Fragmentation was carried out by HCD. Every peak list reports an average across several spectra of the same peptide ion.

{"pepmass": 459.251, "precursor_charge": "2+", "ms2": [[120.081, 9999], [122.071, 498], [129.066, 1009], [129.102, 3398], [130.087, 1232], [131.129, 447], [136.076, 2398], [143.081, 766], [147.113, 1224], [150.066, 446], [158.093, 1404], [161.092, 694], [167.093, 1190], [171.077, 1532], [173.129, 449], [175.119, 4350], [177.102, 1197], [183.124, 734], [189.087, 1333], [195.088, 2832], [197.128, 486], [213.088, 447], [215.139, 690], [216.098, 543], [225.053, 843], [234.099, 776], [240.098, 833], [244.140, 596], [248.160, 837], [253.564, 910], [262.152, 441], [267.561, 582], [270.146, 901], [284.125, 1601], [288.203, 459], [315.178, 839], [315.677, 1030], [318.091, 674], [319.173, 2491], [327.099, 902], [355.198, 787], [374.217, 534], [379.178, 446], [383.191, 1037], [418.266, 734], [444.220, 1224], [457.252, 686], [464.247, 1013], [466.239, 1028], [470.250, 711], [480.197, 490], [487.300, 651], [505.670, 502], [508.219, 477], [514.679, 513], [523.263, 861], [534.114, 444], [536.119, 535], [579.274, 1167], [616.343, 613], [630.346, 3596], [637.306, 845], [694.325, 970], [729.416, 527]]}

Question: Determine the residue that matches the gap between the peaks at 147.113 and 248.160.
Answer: Subtraction gives 101.047, which matches the residue mass of threonine (T) (101.048).

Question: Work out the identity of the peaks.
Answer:
y1-18: 129.102
y1-17: 130.087
y1: 147.113
a2: 161.092
b2-18: 171.077
b2: 189.087
y2: 248.160
b3-18: 270.146
y6(2+): 315.677
y4: 418.266
y6: 630.346
y7: 729.416

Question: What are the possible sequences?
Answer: STVPDAVTK - high, 99%